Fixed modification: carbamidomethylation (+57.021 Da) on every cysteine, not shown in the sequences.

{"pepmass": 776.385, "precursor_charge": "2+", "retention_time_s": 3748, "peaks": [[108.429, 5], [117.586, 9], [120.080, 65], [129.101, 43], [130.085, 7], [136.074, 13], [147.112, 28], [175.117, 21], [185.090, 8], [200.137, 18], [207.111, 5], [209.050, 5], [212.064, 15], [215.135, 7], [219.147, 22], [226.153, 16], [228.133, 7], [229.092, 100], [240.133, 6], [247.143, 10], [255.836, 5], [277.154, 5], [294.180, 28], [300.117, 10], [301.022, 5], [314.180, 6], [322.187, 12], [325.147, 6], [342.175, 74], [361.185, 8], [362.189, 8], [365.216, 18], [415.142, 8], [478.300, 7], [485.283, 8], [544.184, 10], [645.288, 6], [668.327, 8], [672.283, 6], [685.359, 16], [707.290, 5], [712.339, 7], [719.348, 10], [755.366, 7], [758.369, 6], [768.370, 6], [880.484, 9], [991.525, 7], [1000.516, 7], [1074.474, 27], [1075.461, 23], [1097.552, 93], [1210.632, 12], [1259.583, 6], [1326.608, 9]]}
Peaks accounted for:
  147.11 y1
  294.18 y2
  365.22 y3
  478.30 y4
  880.48 y8
  1326.61 y12
  712.34 y13++
  226.15 b2
  672.28 b6
  1074.47 b10
  129.10 y1-H2O
  130.09 y1-NH3
  277.15 y2-NH3
  991.53 y9-H2O
  300.12 int(PSD)
  415.14 int(PSDD)
  544.18 int(PSDDE)
  120.08 immonium F
Putative IDs:
1) KPSDDEPFSALAFK (99%)
Modifications: none
Molecular formula: C71H106N16O23
Backbone bonds with an ion: 7 of 13
From protein: Elongation factor G (fusA, A0A0K2G9I2)
Taxon: Nitrospira moscoviensis
Precursor neutral mass: 1550.755 Da

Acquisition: Sample origin: Nitrospira moscoviensis. The sample: run type: fraction series; strain: M-1; genome: NZ_CP011801.1; material: cells; medium: NOB mineral salts medium with nitrite; setting: membrane bioreactor, steady state; extract: soluble protein fraction, high pH reversed-phase fractionated; fraction: high pH fraction 4. Digest: trypsin. The mass spectrometer was Q Exactive.